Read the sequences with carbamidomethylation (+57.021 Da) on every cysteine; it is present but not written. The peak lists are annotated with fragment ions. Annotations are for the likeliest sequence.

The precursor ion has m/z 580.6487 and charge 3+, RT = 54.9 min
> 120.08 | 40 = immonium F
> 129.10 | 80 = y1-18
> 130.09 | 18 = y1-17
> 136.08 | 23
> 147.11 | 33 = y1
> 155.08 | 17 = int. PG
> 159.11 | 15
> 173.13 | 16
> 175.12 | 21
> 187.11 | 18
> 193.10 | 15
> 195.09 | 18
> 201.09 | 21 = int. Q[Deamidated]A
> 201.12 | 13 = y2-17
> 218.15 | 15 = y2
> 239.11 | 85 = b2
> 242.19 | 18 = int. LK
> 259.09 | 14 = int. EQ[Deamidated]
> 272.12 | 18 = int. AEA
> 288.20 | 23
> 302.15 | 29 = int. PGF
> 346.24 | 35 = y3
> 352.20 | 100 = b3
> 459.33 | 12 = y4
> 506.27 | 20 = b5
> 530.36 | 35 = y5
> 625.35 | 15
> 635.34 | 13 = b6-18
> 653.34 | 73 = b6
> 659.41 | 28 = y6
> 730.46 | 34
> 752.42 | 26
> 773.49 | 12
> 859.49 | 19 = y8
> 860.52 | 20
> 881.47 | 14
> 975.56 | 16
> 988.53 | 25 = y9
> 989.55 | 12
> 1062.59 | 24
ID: THLPGFVEQ[Deamidated]AEALKAK, secure
Monoisotopic mass: 1738.9254 Da
Error: -0.6 ppm
Matched intensity: 70%
Species: Homo sapiens

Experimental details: The sample was sourced from Homo sapiens. The peptides come from proteins digested with trypsin. Which fragmentation method? HCD.